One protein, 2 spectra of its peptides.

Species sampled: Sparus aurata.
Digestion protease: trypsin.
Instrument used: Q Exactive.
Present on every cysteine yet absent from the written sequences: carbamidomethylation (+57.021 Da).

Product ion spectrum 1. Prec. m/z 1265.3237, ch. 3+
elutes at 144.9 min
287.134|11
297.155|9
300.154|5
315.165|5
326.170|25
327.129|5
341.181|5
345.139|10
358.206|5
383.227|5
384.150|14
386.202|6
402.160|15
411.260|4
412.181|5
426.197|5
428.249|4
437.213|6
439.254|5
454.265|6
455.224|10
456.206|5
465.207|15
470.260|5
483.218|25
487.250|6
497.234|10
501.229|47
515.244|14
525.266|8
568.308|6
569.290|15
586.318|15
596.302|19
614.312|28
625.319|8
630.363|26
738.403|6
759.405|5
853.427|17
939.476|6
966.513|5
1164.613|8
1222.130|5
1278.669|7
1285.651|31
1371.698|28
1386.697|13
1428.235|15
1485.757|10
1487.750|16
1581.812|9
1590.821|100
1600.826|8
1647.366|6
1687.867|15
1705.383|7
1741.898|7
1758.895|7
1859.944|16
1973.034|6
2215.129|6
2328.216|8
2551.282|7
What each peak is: 630.363 = y5+, 759.405 = y6+, 1285.651 = y11+, 1386.697 = y12+, 1487.750 = y13+, 1600.826 = y14+, 1687.867 = y15+, 1758.895 = y16+, 1859.944 = y17+, 1973.034 = y18+, 2215.129 = y20+, 2328.216 = y21+, 1164.613 = y21++, 1222.130 = y22++, 1278.669 = y23++, 1371.698 = y25++, 1428.235 = y26++, 1485.757 = y27++, 1590.821 = y29++, 1647.366 = y30++, 315.165 = b4+, 386.202 = b5+, 501.229 = b6+, 614.312 = b7+, 939.476 = b10+, 1581.812 = y29-H2O++, 297.155 = b4-H2O+, 483.218 = b6-H2O+, 596.302 = b7-H2O+, 358.206 = a5+, 586.318 = a7+, 287.134 = internal-GSAA, 300.154 = internal-ADI, 326.170 = internal-DIP, 345.139 = internal-SAAD, 439.254 = internal-DIPL, 625.319 = internal-PLDIGE
Rank 1: VGSAADIPLDIGELDLNQLTASLTTPSGREEPCLLK - 99%

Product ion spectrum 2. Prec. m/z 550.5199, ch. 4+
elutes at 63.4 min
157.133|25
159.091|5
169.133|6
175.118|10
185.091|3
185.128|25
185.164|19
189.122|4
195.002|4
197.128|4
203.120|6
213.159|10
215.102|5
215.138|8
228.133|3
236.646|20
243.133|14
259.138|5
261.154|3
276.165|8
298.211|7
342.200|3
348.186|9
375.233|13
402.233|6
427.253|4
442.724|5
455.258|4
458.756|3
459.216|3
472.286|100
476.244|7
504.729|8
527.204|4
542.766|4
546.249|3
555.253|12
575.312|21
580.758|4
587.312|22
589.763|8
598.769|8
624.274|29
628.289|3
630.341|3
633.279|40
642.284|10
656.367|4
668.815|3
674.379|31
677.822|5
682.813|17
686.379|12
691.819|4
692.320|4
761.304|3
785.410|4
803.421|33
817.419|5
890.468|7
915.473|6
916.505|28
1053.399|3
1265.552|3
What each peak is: 175.118 = y1+, 276.165 = y2+, 375.233 = y3+, 472.286 = y4+, 236.646 = y4++, 587.312 = y5+, 686.379 = y6+, 817.419 = y7+, 213.159 = b2+, 504.729 = b9++, 555.253 = b10++, 598.769 = b11++, 642.284 = b12++, 691.819 = b13++, 259.138 = y2-NH3+, 455.258 = y4-NH3+, 228.133 = y4-NH3++, 546.249 = b10-H2O++, 589.763 = b11-H2O++, 1265.552 = b12-H2O+, 633.279 = b12-H2O++, 682.813 = b13-H2O++, 185.164 = a2+, 169.133 = internal-PV-CO, 197.128 = internal-PV, 215.102 = internal-VD, 692.320 = b13++ M+1
Rank 1: LVSSHSMHETSSVMVDPVTR - 99%
Likely co-fragmented peptide: ALLEVVQSGGK, 2+, precursor 550.82. Ions: 185.128 = b2+, 261.154 = y3+, 298.211 = b3+, 348.186 = y4+, 427.253 = b4+, 476.244 = y5+, 575.312 = y6+, 674.379 = y7+, 803.421 = y8+, 916.505 = y9+

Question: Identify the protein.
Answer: Filamin A (flna, A0A671TIY6).